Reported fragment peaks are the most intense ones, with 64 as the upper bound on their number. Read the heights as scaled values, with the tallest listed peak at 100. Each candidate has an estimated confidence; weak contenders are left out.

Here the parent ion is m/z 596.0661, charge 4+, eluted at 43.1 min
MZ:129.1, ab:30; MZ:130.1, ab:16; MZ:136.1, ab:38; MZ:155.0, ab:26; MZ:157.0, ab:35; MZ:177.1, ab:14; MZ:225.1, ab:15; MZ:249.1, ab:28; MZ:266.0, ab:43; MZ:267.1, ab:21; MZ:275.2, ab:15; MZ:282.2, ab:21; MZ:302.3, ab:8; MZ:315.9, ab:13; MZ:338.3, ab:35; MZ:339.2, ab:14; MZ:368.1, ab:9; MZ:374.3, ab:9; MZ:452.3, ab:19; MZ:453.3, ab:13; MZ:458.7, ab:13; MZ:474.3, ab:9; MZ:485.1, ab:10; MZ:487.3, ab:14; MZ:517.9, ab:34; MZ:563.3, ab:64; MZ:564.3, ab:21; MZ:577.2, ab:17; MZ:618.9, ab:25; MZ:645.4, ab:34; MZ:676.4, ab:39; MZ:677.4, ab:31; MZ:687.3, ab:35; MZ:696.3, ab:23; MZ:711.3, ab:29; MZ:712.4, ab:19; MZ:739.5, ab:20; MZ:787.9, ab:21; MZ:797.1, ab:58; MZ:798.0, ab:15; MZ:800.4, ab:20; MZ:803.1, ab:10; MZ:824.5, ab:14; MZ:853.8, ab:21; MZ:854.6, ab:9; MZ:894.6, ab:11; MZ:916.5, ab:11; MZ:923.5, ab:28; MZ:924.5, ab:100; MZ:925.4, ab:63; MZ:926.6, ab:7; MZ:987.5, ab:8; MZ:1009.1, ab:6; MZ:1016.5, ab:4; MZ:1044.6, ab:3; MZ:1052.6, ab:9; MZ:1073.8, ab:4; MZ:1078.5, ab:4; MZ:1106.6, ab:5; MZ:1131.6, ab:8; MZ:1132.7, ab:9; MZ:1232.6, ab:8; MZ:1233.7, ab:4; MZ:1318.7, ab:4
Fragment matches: [(275.2, "y2"), (374.3, "y3"), (487.3, "y4"), (916.5, "y7"), (1044.6, "y8"), (1131.6, "y9"), (645.4, "y11 2+"), (696.3, "y12 2+"), (739.5, "y13 2+"), (797.1, "y14 2+"), (853.8, "y15 2+"), (225.1, "b2"), (338.3, "b3"), (563.3, "b5"), (282.2, "b5 2+"), (676.4, "b6"), (129.1, "y1-H2O"), (136.1, "immonium Y"), (564.3, "b5 isotope")]
Putative peptide: HSLPQLLDSTGTSQEYHIVKK
Assignment confidence: high, 99%
Modifications: none
Chemical formula: C105H169N29O34
Precursor error: -1.4 ppm
Intensity explained: 36%
Backbone bonds with an ion: 14 of 20
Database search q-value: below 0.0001
From protein: PDZ domain-containing protein 2 (Pdzd2, E9Q1M1)
Protein positions: 544-564
Organism: Mus musculus

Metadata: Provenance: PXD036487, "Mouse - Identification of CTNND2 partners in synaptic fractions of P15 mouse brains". The biological source of the sample is Mus musculus. The sample: strain: Swiss; material: brain synaptic membrane fraction; time: postnatal day 15. The protease here was trypsin. The instrument in this experiment was Orbitrap Fusion; ions were fragmented by HCD. MS2 resolution: low (0.5 m/z tolerance).